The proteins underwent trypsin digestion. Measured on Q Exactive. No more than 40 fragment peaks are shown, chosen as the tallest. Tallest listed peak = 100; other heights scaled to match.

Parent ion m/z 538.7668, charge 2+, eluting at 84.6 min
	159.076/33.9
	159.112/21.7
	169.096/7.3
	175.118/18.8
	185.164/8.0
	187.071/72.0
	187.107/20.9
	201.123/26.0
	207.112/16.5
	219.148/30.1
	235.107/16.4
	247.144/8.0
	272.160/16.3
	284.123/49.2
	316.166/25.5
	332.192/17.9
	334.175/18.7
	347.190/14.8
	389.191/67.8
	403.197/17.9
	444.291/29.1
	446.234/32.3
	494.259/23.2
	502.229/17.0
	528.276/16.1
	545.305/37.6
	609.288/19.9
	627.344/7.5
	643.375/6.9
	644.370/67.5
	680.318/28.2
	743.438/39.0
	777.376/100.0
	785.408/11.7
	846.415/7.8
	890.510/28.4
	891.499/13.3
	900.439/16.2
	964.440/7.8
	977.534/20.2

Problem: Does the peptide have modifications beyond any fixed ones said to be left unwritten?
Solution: No, there is none to report.

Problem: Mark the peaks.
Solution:
347.190  y3
494.259  y4
609.288  y5
680.318  y6
777.376  y7
389.191  y7 2+
187.071  b2
159.076  a2
272.160  a3
284.123  int. PAD
502.229  int. PADFA

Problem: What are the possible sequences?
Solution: GELPADFAEK (99%)
Likely interfering peptide: VSFVVVNGQK, charge 2, m/z 538.81; its peaks: b2 187.107, y3 332.192, b3 334.175, y4 446.234, y5 545.305, y6 644.370, y7 743.438, y8 890.510, y9 977.534